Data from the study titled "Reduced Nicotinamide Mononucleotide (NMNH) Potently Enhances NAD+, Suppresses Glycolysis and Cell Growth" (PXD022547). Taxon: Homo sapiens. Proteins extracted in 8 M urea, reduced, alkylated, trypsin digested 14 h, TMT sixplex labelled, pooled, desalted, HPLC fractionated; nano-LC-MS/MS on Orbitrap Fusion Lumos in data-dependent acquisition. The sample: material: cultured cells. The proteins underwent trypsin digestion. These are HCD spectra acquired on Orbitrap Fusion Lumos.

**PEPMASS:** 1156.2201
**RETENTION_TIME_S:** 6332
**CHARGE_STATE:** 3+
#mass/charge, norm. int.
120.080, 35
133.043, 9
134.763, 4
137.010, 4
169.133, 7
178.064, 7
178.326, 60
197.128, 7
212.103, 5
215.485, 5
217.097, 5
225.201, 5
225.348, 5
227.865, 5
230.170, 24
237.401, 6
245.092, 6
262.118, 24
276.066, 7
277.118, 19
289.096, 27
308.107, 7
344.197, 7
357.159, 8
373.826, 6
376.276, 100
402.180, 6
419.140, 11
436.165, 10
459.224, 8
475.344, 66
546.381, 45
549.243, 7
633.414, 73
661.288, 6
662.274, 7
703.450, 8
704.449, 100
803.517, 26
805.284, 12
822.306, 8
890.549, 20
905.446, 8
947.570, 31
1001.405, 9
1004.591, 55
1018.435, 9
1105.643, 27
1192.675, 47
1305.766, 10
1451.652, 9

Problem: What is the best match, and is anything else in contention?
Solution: FNVGEDC(cam)PVFDGLFEFC(cam)QLSTGGSVASAVK(tmt)
Conf.: 0.99

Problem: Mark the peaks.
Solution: {"376.276": "y(1)", "475.344": "y(2)", "546.381": "y(3)", "633.414": "y(4)", "704.449": "y(5)", "803.517": "y(6)", "890.549": "y(7)", "947.570": "y(8)", "1004.591": "y(9)", "1105.643": "y(10)", "1192.675": "y(11)", "1305.766": "y(12)", "262.118": "b(2)", "662.274": "b(6)", "822.306": "b(7)", "1018.435": "b(9)", "245.092": "b(2)-NH3", "805.284": "b(7)-NH3", "1001.405": "b(9)-NH3", "169.133": "internal PV-CO", "197.128": "internal PV", "276.066": "internal DC(cam)", "277.118": "internal FE", "289.096": "internal C(cam)Q", "308.107": "internal FC(cam)", "344.197": "internal PVF", "357.159": "internal C(cam)PV", "402.180": "internal C(cam)QL", "436.165": "internal FC(cam)Q", "459.224": "internal PVFD", "120.080": "immonium F", "133.043": "immonium C(cam)", "230.170": "whole tag"}

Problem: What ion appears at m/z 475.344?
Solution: The peak at m/z 475.344 is assigned to y(2), which represents the last 2 residues (VK), charge 1+.

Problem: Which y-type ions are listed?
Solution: y1, y2, y3, y4, y5, y6, y7, y8, y9, y10, y11 and y12.